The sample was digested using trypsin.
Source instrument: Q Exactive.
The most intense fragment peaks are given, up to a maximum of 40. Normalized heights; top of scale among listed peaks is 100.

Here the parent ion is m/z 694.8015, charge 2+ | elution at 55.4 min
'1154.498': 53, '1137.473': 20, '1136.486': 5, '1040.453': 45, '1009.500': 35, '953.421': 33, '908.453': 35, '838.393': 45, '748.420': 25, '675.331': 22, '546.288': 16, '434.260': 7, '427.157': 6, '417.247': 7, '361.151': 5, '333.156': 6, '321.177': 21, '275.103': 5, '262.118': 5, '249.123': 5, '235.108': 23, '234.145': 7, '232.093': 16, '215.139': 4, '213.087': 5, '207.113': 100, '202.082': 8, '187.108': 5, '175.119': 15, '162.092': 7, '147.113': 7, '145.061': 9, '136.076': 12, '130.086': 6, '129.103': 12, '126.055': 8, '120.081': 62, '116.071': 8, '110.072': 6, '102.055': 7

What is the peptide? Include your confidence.
SFNSDYEEIER
Estimated probability: 0.99

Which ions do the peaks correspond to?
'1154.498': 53 [y9], '1137.473': 20 [y9-17], '1136.486': 5 [y9-18], '1040.453': 45 [y8], '1009.500': 35 [unassigned], '953.421': 33 [y7], '908.453': 35 [unassigned], '838.393': 45 [y6], '748.420': 25 [unassigned], '675.331': 22 [y5], '546.288': 16 [y4], '434.260': 7 [unassigned], '427.157': 6 [unassigned], '417.247': 7 [y3], '361.151': 5 [unassigned], '333.156': 6 [unassigned], '321.177': 21 [unassigned], '275.103': 5 [unassigned], '262.118': 5 [int(FN)], '249.123': 5 [unassigned], '235.108': 23 [b2], '234.145': 7 [unassigned], '232.093': 16 [unassigned], '215.139': 4 [unassigned], '213.087': 5 [unassigned], '207.113': 100 [a2], '202.082': 8 [int(NS)], '187.108': 5 [unassigned], '175.119': 15 [y1], '162.092': 7 [unassigned], '147.113': 7 [unassigned], '145.061': 9 [unassigned], '136.076': 12 [imm. Y], '130.086': 6 [unassigned], '129.103': 12 [unassigned], '126.055': 8 [unassigned], '120.081': 62 [imm. F], '116.071': 8 [unassigned], '110.072': 6 [unassigned], '102.055': 7 [imm. E]

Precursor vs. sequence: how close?
The calculated m/z comes out at 694.8019, for an error of -0.5 ppm.

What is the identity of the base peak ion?
At m/z 207.113: a2, corresponding to the first 2 residues (SF), charge 1+, minus CO.

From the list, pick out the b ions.
b2.

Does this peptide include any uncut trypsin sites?
No, none.